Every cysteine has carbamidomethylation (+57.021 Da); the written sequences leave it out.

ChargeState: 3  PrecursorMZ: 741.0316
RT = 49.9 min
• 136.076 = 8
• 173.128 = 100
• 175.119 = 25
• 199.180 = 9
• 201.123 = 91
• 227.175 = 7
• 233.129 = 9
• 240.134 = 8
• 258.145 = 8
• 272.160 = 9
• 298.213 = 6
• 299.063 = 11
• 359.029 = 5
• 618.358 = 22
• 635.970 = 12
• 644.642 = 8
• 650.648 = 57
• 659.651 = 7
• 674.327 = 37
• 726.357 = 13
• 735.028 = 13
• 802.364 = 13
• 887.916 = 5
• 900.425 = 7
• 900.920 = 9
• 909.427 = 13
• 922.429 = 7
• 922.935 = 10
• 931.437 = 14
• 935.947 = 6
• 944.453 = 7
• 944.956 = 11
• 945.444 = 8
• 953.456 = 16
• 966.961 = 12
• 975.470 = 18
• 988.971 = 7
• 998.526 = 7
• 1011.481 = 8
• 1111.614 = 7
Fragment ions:
y1 +R 175.119
y6 618.358
y18 2+ 975.470
y18 3+ 650.648
y19 3+ +A 674.327
b2 +SL 201.123
b3 +A 272.160
y18-NH3 2+ 966.961
a2 173.128
prec-H2O 3+ 735.028
imm(Y) 136.076
Match: SLAPYTTVFGTQLADATATVR + a calcium ion in place of two protons (+37.947 Da) (site open) (about even)
Neutral mass: 2220.073 Da

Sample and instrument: Material from Salmo salar was analysed. Sample conditions: material: blood serum. Enzymatic digestion was performed using trypsin. Which instrument and fragmentation? Q Exactive and HCD.